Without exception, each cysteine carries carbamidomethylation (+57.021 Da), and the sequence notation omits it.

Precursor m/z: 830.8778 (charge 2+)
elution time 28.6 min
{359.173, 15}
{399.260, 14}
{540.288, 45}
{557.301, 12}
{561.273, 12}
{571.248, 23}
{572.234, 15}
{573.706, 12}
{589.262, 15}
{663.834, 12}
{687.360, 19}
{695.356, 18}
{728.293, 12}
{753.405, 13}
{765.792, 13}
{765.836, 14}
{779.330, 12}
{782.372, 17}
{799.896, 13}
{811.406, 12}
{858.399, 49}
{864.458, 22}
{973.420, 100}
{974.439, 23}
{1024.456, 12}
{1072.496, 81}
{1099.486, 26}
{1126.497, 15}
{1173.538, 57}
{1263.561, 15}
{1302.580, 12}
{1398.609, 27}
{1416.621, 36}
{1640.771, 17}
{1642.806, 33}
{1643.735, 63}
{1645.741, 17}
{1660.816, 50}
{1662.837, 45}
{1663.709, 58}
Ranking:
#1 LMNETVDGDYQTFK, probable
PTMs: none
Calculated monoisotopic mass: 1659.7450 Da
Mass error: -2.4 ppm
From protein: Pyruvate dehydrogenase E1 component (aceE, P0AFG9)
Residues: 314-327
Protein's organism: Escherichia coli
Observed mass: 1659.741 Da
Termini: one end was not made by the enzyme
Residues the ladder does not order: L1-M2, G8-K14
Matched peaks:
{359.173, 15} "b3+"
{399.260, 14} "none"
{540.288, 45} "none"
{557.301, 12} "none"
{561.273, 12} "none"
{571.248, 23} "b5-H2O+"
{572.234, 15} "b5-NH3+"
{573.706, 12} "none"
{589.262, 15} "b5+"
{663.834, 12} "none"
{687.360, 19} "none"
{695.356, 18} "none"
{728.293, 12} "none"
{753.405, 13} "none"
{765.792, 13} "none"
{765.836, 14} "none"
{779.330, 12} "none"
{782.372, 17} "none"
{799.896, 13} "none"
{811.406, 12} "none"
{858.399, 49} "y7+"
{864.458, 22} "none"
{973.420, 100} "y8+"
{974.439, 23} "none"
{1024.456, 12} "none"
{1072.496, 81} "y9+"
{1099.486, 26} "none"
{1126.497, 15} "none"
{1173.538, 57} "y10+"
{1263.561, 15} "none"
{1302.580, 12} "y11+"
{1398.609, 27} "y12-H2O+"
{1416.621, 36} "y12+"
{1640.771, 17} "none"
{1642.806, 33} "none"
{1643.735, 63} "none"
{1645.741, 17} "none"
{1660.816, 50} "none"
{1662.837, 45} "none"
{1663.709, 58} "none"

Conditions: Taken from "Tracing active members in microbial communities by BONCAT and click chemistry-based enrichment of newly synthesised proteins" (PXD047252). Organisms in this study: Saccharomyces cerevisiae and Escherichia coli str. K-12 substr. W3110. Peptides were produced with trypsin as the protease. The peptides were measured on Bruker Daltonics timsTOF series.